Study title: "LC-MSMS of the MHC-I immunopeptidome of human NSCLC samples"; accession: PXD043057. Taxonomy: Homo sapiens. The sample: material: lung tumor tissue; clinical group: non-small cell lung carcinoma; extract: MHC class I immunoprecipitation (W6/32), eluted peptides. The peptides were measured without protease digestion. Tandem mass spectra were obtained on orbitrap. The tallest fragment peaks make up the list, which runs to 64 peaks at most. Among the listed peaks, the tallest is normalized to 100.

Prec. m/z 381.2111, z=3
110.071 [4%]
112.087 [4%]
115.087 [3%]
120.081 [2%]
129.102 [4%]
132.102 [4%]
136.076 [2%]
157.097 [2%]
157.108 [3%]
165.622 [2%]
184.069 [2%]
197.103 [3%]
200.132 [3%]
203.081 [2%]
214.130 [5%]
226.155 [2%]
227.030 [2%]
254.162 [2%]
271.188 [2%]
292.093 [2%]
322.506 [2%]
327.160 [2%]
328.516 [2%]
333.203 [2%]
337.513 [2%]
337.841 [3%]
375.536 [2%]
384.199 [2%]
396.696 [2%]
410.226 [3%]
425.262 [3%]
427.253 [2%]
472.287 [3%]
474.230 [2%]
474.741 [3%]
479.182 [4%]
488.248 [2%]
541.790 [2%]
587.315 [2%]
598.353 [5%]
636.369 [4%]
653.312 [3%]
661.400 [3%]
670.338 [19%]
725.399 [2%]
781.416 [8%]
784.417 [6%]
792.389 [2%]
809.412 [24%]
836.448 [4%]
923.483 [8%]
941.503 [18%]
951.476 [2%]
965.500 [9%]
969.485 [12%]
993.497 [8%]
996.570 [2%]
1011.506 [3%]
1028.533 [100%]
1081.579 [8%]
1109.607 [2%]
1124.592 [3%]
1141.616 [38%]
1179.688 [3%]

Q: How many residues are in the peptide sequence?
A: Peptide length = 9 residues.

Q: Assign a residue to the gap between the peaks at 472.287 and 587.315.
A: Measured gap 115.028 versus residue mass 115.027: a match to aspartate (D).

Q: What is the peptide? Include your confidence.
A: RRNQDRPSL 0.99

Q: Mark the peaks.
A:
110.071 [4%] ?
112.087 [4%] R-NH3 immonium
115.087 [3%] ?
120.081 [2%] ?
129.102 [4%] ?
132.102 [4%] y1
136.076 [2%] ?
157.097 [2%] ?
157.108 [3%] b2++
165.622 [2%] ?
184.069 [2%] ?
197.103 [3%] ?
200.132 [3%] ?
203.081 [2%] ?
214.130 [5%] b3++
226.155 [2%] ?
227.030 [2%] ?
254.162 [2%] ?
271.188 [2%] ?
292.093 [2%] ?
322.506 [2%] ?
327.160 [2%] b5-NH3++
328.516 [2%] ?
333.203 [2%] ?
337.513 [2%] ?
337.841 [3%] ?
375.536 [2%] precursor-NH3+++
384.199 [2%] ?
396.696 [2%] ?
410.226 [3%] b3-NH3
425.262 [3%] ?
427.253 [2%] b3
472.287 [3%] y4
474.230 [2%] ?
474.741 [3%] ?
479.182 [4%] ?
488.248 [2%] ?
541.790 [2%] ?
587.315 [2%] y5
598.353 [5%] ?
636.369 [4%] ?
653.312 [3%] b5-NH3
661.400 [3%] ?
670.338 [19%] b5
725.399 [2%] ?
781.416 [8%] ?
784.417 [6%] ?
792.389 [2%] ?
809.412 [24%] b6-NH3
836.448 [4%] ?
923.483 [8%] ?
941.503 [18%] ?
951.476 [2%] ?
965.500 [9%] ?
969.485 [12%] ?
993.497 [8%] b8-NH3
996.570 [2%] ?
1011.506 [3%] ?
1028.533 [100%] ?
1081.579 [8%] ?
1109.607 [2%] ?
1124.592 [3%] ?
1141.616 [38%] precursor
1179.688 [3%] ?

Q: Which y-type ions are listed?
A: y1, y4 and y5.

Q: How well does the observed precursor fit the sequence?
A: Theoretical m/z 381.2110; mass error +0.2 ppm.